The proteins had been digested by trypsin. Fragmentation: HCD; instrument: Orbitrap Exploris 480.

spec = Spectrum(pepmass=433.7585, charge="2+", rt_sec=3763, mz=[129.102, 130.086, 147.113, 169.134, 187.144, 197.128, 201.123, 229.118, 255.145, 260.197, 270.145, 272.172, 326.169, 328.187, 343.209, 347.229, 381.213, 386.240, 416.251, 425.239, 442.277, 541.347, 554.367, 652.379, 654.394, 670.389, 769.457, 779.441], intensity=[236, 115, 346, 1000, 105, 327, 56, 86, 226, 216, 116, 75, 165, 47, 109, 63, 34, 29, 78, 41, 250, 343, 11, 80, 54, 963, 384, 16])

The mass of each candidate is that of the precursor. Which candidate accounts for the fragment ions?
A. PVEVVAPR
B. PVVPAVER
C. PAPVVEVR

A fits best.

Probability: 0.99
Marked peaks: [(169.134, "a(2)"), (197.128, "b(2)"), (201.123, "VE-CO internal"), (229.118, "VE internal"), (255.145, "y(2)-NH3"), (272.172, "y(2)"), (326.169, "b(3)"), (328.187, "VEV internal"), (343.209, "y(3)"), (425.239, "b(4)"), (442.277, "y(4)"), (541.347, "y(5)"), (652.379, "y(6)-H2O"), (670.389, "y(6)"), (769.457, "y(7)")]